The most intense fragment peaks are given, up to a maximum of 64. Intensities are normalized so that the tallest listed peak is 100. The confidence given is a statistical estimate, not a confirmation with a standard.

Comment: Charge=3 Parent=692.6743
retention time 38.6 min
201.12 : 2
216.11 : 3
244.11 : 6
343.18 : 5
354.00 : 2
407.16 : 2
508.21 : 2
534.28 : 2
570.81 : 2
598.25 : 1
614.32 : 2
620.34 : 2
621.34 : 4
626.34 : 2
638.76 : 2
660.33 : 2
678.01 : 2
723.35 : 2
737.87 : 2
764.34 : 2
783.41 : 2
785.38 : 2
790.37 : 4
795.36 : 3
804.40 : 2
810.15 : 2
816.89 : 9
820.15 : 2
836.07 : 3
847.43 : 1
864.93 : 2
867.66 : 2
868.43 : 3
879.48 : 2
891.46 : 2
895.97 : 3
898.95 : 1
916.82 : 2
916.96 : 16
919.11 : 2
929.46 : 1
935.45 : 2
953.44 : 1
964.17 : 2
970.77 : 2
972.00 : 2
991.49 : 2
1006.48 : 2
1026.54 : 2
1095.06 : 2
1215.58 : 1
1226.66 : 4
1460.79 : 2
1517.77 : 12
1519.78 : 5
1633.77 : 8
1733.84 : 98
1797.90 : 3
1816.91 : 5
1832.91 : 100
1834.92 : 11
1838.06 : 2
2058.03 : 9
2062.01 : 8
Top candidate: GWVTDGFSSLKDYWSTVK
Confidence: highly likely
Other candidates: -
Formula: C97H138N22O29; Theoretical neutral mass: 2075.0000 Da; Precursor mass error: +0.5 ppm; Intensity explained: 67%; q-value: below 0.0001; From protein: Apolipoprotein C-III (APOC3, P02656); Protein's organism: Homo sapiens; Observed mass: 2075.001 Da
Peaks accounted for: 201.12 (internal-VT) | 216.11 (a_2) | 244.11 (b_2) | 343.18 (b_3) | 407.16 (internal-DGFS) | 598.25 (b_6-H2O) | 620.34 (y_5) | 783.41 (y_6) | 816.89 (y_14^2) | 916.96 (y_16^2) | 1026.54 (y_8) | 1226.66 (y_10) | 1517.77 (y_13) | 1733.84 (y_15) | 1832.91 (y_16)

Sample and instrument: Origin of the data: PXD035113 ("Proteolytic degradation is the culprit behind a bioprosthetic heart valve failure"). This one is from Homo sapiens. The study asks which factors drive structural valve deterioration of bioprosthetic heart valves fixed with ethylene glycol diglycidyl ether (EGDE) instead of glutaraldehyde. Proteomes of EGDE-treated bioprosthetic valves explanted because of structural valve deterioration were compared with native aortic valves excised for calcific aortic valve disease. Digestion enzyme: trypsin. Tandem mass spectra were obtained on maXis.